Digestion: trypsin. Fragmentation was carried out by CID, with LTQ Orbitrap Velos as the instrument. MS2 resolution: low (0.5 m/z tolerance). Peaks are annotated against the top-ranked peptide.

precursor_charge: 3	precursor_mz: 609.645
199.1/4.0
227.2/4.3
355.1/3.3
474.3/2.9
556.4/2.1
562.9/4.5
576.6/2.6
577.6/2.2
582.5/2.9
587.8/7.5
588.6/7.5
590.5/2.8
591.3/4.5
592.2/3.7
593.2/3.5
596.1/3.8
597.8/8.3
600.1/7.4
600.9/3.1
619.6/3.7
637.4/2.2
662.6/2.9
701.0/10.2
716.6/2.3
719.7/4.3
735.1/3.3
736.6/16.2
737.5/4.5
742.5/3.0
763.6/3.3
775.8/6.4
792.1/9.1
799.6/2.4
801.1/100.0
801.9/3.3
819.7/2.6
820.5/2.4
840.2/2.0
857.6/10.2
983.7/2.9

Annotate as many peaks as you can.
199.1 a2+ | 227.2 b2+ | 474.3 y4+ | 562.9 y9++ | 590.5 b5+ | 637.4 y5+ | 701.0 y11++ | 736.6 y12++ | 801.1 y13++ | 857.6 y14++

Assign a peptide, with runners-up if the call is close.
IIEAYIDKEDYDLAR
Confidence: 99%

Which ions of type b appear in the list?
b2 and b5.

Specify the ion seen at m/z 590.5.
mz=590.5; ion=b5+; description=the first 5 residues (IIEAY), charge 1+